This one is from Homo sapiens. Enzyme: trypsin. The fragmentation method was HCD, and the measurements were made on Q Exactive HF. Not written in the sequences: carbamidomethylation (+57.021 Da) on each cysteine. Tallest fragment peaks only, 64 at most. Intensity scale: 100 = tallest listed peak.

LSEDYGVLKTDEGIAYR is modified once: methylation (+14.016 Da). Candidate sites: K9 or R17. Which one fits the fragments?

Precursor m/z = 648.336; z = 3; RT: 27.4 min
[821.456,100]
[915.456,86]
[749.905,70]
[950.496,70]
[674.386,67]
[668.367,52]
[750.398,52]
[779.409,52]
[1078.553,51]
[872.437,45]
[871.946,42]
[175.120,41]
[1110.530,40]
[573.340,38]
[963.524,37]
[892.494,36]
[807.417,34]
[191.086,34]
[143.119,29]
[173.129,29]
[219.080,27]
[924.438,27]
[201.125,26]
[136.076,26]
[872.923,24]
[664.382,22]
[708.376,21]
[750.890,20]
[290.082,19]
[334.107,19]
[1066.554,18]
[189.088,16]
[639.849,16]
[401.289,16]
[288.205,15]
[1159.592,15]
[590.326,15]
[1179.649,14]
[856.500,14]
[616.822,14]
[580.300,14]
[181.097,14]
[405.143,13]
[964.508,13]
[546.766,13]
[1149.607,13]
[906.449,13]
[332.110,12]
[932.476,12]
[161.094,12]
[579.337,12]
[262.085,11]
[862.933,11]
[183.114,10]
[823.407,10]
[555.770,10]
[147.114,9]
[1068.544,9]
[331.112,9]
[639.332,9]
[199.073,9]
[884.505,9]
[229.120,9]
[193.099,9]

Judged by y1 at 175.120, y6 at 708.376 and y8 at 924.438, the fit is to K9 and not to R17. The site is K9, and the peptide is written LSEDYGVLK[Methyl]TDEGIAYR.

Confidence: fairly high
Labelled peaks: 915.456 (y16++), 749.905 (y13++), 668.367 (y12++), 871.946 (y15++), 175.120 (y1), 807.417 (y14++), 173.129 (a2), 924.438 (y8), 201.125 (b2), 136.076 (Y immonium), 708.376 (y6), 1066.554 (y9), 639.849 (y11++), 590.326 (y10++), 1179.649 (y10), 906.449 (y8-H2O), 332.110 (SED internal), 579.337 (y5), 862.933 (y15-H2O++), 183.114 (b2-H2O), 823.407 (y7)